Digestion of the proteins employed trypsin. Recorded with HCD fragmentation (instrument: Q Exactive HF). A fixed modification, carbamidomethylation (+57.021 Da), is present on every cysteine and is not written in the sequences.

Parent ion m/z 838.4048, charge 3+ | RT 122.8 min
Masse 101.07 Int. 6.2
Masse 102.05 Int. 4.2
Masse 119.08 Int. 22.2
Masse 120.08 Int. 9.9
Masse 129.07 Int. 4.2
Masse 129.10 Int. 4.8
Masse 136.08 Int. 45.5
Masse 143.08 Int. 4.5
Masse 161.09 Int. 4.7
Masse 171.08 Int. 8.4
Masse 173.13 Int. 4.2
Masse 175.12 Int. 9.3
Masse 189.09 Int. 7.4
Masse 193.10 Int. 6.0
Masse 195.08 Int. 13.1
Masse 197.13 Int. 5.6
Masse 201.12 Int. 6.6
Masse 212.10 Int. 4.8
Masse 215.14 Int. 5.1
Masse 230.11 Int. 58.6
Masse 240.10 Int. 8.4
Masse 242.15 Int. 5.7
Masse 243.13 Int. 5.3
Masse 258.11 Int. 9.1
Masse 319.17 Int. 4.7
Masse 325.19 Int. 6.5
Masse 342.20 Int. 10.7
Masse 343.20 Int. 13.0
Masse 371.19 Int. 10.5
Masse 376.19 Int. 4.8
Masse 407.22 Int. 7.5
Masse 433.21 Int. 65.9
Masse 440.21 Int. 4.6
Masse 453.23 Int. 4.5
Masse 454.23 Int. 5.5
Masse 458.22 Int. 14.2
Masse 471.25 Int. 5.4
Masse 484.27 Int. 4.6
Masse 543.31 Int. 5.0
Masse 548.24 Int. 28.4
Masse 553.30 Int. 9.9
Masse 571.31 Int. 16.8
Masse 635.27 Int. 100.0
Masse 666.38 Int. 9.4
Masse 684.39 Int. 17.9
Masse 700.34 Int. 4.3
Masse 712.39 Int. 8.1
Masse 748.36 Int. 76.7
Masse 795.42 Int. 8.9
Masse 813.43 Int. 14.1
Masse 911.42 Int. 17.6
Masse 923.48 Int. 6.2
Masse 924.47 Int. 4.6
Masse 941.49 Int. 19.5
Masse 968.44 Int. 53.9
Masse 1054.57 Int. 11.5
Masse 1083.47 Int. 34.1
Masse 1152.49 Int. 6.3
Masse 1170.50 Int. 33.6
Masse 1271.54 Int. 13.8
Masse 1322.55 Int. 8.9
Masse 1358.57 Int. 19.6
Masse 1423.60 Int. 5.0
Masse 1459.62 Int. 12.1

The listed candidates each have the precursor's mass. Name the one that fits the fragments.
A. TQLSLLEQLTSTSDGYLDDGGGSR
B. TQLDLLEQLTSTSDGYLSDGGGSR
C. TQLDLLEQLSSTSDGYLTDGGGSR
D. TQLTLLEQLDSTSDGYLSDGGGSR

TQLDLLEQLTSTSDGYLSDGGGSR, listed as B. Matched ions (b and y): 8 for A, 22 for B, 14 for C and 15 for D.

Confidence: almost certain
Peak labels:
  101.07 imm Q
  102.05 imm E
  136.08 imm Y
  161.09 int TS-CO
  171.08 int TS-H2O
  173.13 int LS-CO
  175.12 y1+
  189.09 int TS
  197.13 int LT-H2O
  201.12 int LS
  212.10 b2-H2O+
  215.14 int LT
  230.11 b2+
  240.10 int EQ-H2O
  242.15 int QL
  243.13 int LE
  258.11 int EQ
  319.17 y3+
  325.19 b3-H2O+
  342.20 int LDL
  343.20 b3+
  371.19 int LEQ
  376.19 y4+
  433.21 y5+
  440.21 b4-H2O+
  458.22 b4+
  471.25 int DLLE
  484.27 int LLEQ
  543.31 a5+
  548.24 y6+
  553.30 b5-H2O+
  571.31 b5+
  635.27 y7+
  666.38 b6-H2O+
  684.39 b6+
  748.36 y8+
  795.42 b7-H2O+
  813.43 b7+
  911.42 y9+
  923.48 b8-H2O+
  924.47 b8-NH3+
  941.49 b8+
  968.44 y10+
  1054.57 b9+
  1083.47 y11+
  1152.49 y12-H2O+
  1170.50 y12+
  1271.54 y13+
  1358.57 y14+
  1459.62 y15+